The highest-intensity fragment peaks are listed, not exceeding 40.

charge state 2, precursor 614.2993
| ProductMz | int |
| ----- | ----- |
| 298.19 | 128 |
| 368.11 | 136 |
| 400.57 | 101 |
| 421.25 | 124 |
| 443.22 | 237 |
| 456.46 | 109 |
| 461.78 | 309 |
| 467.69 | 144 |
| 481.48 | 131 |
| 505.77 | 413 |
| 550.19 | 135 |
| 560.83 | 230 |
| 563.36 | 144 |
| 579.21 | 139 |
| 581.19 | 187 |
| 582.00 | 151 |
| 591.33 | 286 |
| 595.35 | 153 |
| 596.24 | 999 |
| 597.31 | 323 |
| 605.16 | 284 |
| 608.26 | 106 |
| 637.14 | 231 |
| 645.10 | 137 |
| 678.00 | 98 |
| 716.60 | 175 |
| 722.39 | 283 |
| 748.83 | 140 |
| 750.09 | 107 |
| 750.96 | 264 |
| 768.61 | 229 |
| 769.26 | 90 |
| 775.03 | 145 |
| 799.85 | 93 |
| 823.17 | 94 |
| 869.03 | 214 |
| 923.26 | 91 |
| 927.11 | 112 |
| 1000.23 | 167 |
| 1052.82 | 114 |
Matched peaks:
* 591.33 = y5
* 722.39 = y6
* 869.03 = y7
* 1000.23 = y8
* 550.19 = y9^2
* 637.14 = b6
* 605.16 = prec-18^2
Top hit: GAVMFMTDLSR
Confidence in the match: very high, 99%
Competing matches: none close
Formula: C52H86N14O16S2 | Monoisotopic mass: 1226.5788 Da | Precursor mass error: +4.3 ppm | Bond coverage: 5 of 10 | Organism: Trichococcus patagoniensis | Measured neutral mass: 1226.584 Da | Residues whose order the peaks leave open: G1-A2, T7-R11

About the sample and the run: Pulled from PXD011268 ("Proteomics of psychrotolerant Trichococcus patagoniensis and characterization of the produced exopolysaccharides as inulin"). Species sampled: Trichococcus patagoniensis. Conditions of this sample: strain: DSM 18806T; material: cells; treatment: growth at 30 °C; extract: French press lysate, in-gel tryptic digest; fraction: gel slice d. Protease for the digest: trypsin. Data were collected with CID fragmentation on LTQ Orbitrap. The fragment scans are low resolution (about ±0.5 m/z).